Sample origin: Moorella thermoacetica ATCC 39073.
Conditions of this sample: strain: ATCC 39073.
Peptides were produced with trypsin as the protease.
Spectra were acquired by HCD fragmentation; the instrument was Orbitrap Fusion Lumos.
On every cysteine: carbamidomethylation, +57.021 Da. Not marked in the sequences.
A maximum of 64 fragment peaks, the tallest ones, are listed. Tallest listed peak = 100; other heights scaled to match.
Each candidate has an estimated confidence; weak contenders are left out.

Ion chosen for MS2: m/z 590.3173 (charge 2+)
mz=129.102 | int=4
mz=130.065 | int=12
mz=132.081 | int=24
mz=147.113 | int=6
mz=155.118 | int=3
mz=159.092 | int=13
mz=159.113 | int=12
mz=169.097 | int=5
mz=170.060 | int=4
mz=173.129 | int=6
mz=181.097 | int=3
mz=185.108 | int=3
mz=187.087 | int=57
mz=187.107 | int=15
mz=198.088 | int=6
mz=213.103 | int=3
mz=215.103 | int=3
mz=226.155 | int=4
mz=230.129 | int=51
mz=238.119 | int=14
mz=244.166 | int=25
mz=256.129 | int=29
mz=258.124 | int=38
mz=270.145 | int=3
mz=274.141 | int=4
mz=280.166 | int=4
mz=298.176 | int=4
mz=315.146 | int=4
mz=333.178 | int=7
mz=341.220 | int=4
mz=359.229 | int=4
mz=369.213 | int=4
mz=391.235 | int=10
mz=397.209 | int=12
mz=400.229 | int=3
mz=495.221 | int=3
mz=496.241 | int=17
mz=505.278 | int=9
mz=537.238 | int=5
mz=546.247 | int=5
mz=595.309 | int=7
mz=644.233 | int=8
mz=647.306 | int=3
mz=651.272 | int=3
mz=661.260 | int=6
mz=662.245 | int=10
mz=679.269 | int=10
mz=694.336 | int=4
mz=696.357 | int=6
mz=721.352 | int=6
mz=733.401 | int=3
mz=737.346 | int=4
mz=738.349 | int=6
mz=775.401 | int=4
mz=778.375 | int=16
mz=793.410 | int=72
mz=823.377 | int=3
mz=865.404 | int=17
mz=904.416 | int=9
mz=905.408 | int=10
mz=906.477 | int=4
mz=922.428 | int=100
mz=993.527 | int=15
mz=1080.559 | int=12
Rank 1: VSSLPTVYGEK
Reliability: firm
PTMs: none | Chemical formula: C53H86N12O18 | Calculated monoisotopic mass: 1178.6183 Da | Precursor error: +1.5 ppm | Share of listed intensity explained: 31% | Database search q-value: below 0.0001
What each peak is:
ion	m/z
y1-H2O+	129.102
y1+	147.113
a2+	159.113
b2-H2O+	169.097
b2+	187.107
b3-H2O+	256.129
b3+	274.141
SLP-H2O internal	280.166
SLP internal	298.176
y3+	333.178
b4-H2O+	369.213
y7++	397.209
y4+	496.241
y5+	595.309
PTVYGE internal	647.306
y6+	696.357
y7-H2O+	775.401
y7+	793.410
y9+	993.527
y10+	1080.559
Probable co-eluting peptide: AWGSGSENFPK (2+), giving y2+ 244.166, b2+ 258.124, b3+ 315.146, y3+ 391.235, y4+ 505.278, y6+ 721.352, y7+ 778.375, y8+ 865.404, y9+ 922.428